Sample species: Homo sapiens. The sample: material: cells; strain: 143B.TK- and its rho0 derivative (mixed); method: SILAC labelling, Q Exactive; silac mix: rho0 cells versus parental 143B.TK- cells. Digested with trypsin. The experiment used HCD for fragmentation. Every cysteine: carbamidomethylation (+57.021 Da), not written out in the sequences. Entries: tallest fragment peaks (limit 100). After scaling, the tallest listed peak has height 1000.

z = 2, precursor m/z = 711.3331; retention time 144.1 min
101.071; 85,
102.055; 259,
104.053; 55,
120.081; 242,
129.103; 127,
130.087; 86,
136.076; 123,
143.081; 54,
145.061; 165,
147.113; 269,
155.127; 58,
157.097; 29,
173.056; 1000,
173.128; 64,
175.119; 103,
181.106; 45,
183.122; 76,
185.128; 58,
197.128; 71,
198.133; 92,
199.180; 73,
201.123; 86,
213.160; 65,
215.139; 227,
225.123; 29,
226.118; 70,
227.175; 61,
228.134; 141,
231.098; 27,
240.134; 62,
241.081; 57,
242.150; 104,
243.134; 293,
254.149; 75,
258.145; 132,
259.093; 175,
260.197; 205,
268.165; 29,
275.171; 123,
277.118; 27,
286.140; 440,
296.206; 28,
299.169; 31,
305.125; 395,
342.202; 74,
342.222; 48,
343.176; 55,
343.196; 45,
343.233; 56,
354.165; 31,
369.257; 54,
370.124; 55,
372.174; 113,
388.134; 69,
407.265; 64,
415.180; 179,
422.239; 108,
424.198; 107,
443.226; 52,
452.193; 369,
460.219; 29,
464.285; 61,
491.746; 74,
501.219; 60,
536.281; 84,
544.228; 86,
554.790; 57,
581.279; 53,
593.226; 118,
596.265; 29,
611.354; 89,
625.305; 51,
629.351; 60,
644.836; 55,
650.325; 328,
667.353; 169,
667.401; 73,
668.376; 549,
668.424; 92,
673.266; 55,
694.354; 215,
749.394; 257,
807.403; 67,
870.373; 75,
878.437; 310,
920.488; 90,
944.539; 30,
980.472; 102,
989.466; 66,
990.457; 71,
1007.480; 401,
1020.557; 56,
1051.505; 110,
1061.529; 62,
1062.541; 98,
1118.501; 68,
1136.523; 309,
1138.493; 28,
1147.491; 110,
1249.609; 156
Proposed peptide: [Carbamyl]-ELEEEVNNFQK
Probability correct: 99%
PTMs: carbamylation on the N-terminus; Molecular formula: C60H92N16O24; Monoisotopic mass: 1420.6470 Da; Precursor error: +3.2 ppm; Protein's organism: Homo sapiens; Neutral mass: 1420.652 Da; Order not fixed by the main ion series: none
Peak annotations:
imm(Q) 101.071
imm(E) 102.055
imm(F) 120.081
y(1)-H2O 129.103
y(1)-NH3 130.087
a(1) 145.061
y(1) 147.113
b(1) 173.056
int(LE-CO) 215.139
int(LE-H2O) 225.123
int(EE-CO) 231.098
int(EE-H2O) 241.081
int(LE) 243.134
a(2) 258.145
int(EE) 259.093
y(2) 275.171
b(2) 286.140
int(LEE-H2O) 354.165
int(EEE-H2O) 370.124
int(LEE) 372.174
int(EEE) 388.134
b(3) 415.180
y(3) 422.239
int(LEEE) 501.219
y(4) 536.281
b(4) 544.228
y(10)²⁺ 625.305
y(5) 650.325
b(5) 673.266
y(6) 749.394
y(7) 878.437
y(8)-H2O 989.466
y(8)-NH3 990.457
y(8) 1007.480
y(9)-H2O 1118.501
y(9) 1136.523
b(9) 1147.491
y(10) 1249.609